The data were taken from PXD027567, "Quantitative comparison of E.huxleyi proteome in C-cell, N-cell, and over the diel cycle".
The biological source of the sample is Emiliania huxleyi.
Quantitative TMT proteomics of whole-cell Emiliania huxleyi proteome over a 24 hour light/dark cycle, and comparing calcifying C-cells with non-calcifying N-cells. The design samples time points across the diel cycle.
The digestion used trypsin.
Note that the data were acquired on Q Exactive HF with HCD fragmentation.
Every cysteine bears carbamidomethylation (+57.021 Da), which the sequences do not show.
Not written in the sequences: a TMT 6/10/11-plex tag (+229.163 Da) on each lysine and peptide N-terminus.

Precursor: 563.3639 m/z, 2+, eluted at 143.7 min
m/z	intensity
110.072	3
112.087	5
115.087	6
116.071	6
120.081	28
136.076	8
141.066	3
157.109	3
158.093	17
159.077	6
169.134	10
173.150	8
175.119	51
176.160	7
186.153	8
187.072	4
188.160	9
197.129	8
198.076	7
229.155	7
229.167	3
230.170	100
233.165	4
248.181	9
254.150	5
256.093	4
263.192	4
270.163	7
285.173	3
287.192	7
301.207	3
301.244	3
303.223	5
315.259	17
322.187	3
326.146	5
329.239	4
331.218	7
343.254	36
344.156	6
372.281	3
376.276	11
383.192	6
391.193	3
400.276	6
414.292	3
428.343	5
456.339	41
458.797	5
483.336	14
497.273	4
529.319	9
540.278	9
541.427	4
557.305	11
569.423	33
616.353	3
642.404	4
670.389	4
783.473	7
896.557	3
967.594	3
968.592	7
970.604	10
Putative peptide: LLLVPGER [outside chance, 25%] or LLLPVGER [outside chance, 15%] or LLLPSPTR [outside chance, 15%]
Precursor neutral mass: 1124.713 Da
Peaks accounted for under the best match: 175.119 = y1+ | 557.305 = y5+ | 670.389 = y6+ | 783.473 = y7+ | 343.254 = b1+ | 456.339 = b2+ | 569.423 = b3+ | 157.109 = y1-H2O+ | 158.093 = y1-NH3+ | 344.156 = y3-NH3+ | 540.278 = y5-NH3+ | 315.259 = a1+ | 428.343 = a2+ | 541.427 = a3+ | 254.150 = VPG internal | 383.192 = VPGE internal | 112.087 = Imm-R-NH3 | 230.170 = whole tag